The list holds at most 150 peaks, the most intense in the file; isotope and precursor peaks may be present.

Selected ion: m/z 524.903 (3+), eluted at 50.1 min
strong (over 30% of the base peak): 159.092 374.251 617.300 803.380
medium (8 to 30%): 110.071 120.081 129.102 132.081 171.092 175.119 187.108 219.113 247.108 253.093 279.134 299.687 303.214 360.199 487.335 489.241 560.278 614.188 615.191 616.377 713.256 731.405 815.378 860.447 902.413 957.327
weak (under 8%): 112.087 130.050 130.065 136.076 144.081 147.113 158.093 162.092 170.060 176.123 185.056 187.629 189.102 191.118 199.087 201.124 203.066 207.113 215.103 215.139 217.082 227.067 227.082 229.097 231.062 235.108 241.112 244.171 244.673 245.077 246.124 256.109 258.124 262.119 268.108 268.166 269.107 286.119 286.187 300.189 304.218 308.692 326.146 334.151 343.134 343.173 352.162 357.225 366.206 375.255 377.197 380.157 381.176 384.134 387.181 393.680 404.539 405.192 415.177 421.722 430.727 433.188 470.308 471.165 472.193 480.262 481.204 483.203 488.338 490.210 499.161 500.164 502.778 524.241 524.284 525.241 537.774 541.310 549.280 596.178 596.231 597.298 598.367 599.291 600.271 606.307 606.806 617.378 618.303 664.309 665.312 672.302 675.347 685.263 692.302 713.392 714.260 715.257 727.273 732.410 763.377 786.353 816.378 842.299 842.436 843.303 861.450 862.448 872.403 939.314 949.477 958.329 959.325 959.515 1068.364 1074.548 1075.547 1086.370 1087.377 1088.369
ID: DDMHDVEDELAKR (secure, 99%)
Formula: C63H101N19O26S
Theoretical neutral mass: 1571.6886 Da
Matched intensity: 41%
Bond coverage: 11 of 12
Species: Homo sapiens
Identified fragments: 175.12 = y1; 303.21 = y2; 374.25 = y3; 187.63 = y3^2+; 487.34 = y4; 244.17 = y4^2+; 616.38 = y5; 308.69 = y5^2+; 731.41 = y6; 366.21 = y6^2+; 860.45 = y7; 430.73 = y7^2+; 959.52 = y8; 480.26 = y8^2+; 1074.55 = y9; 537.77 = y9^2+; 606.31 = y10^2+; 404.54 = y10^3+; 231.06 = b2; 499.16 = b4; 614.19 = b5; 713.26 = b6; 842.30 = b7; 957.33 = b8; 1086.37 = b9; 158.09 = y1-NH3; 286.19 = y2-NH3; 357.23 = y3-NH3; 470.31 = y4-NH3; 598.37 = y5-H2O; 299.69 = y5-H2O^2+; 713.39 = y6-H2O; 842.44 = y7-H2O; 421.72 = y7-H2O^2+; 597.30 = y10-H2O^2+; 596.18 = b5-H2O; 939.31 = b8-H2O; 1068.36 = b9-H2O; 203.07 = a2; 471.17 = a4; 685.26 = a6; 352.16 = int(HDV); 384.13 = int(DMH); 481.20 = int(HDVE); 483.20 = int(MHDV); 110.07 = Imm-H; 112.09 = Imm-R-NH3; 176.12 = y1 isotope; 244.67 = y4^2+ isotope; 300.19 = y5-H2O^2+ isotope; 304.22 = y2 isotope; 375.26 = y3 isotope; 488.34 = y4 isotope; 500.16 = b4 isotope; 606.81 = y10^2+ isotope; 615.19 = b5 isotope; 617.38 = y5 isotope; 714.26 = b6 isotope; 715.26 = b6 2nd isotope; 732.41 = y6 isotope; 843.30 = b7 isotope; 861.45 = y7 isotope; 958.33 = b8 isotope; 959.33 = b8 2nd isotope; 1075.55 = y9 isotope; 1087.38 = b9 isotope

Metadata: Sample from Homo sapiens. Sample conditions: clinical group: histologically normal; time: adult; material: frontal cortex; extract: basic reversed-phase peptide fractionation; method: basic reversed-phase fractionation, LTQ Orbitrap Elite; fraction: 11. The peptides result from digestion with trypsin. Fragmentation was carried out by HCD.